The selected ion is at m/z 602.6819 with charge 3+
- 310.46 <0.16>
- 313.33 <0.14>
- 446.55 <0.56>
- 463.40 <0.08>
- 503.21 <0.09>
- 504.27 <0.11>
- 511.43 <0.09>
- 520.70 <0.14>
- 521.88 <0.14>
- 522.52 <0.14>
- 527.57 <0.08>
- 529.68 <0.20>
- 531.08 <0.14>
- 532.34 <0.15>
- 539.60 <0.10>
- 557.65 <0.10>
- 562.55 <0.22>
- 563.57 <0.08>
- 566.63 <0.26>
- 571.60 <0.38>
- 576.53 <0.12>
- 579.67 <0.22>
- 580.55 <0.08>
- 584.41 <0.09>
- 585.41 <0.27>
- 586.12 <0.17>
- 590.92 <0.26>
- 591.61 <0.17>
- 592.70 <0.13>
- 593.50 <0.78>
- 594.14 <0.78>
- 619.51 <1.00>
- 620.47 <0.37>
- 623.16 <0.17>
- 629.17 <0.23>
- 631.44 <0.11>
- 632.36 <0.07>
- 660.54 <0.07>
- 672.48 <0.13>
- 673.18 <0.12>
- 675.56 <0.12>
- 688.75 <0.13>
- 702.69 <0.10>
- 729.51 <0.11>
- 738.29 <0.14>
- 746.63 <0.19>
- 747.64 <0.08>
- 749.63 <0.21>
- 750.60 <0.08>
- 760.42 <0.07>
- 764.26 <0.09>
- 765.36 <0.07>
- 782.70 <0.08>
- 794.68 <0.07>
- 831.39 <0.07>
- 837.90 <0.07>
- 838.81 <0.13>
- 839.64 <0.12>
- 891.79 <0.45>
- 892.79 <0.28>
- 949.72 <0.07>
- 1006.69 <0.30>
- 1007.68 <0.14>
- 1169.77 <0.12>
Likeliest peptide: VLAHTQVPTIALVMGQK
Certainty: 90%
Calculated mass: 1805.0233 Da | Mass error: +0.3 ppm | Share of listed intensity explained: 21% | Backbone bonds with an ion: 8 of 16 | Measured neutral mass: 1805.024 Da
Fragment ions:
463.40	y4
562.55	y5
675.56	y6
746.63	y7
529.68	y10++
532.34	y15+++
522.52	b5
749.63	b7
531.08	b10++
566.63	b11++
623.16	b12++
672.48	b13++
738.29	b14++
557.65	b11-H2O++
563.57	y5 M+1
747.64	y7 M+1
750.60	b7 M+1

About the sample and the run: Source species: Selaginella moellendorffii. Sample conditions: run type: fraction series; material: green tissue; extract: native protein extract, size exclusion chromatography; fraction: SEC fraction 26. Proteolysis: trypsin. Instrument for these spectra: Orbitrap Fusion Lumos. Fragment masses are of low resolution, good to about 0.5 m/z.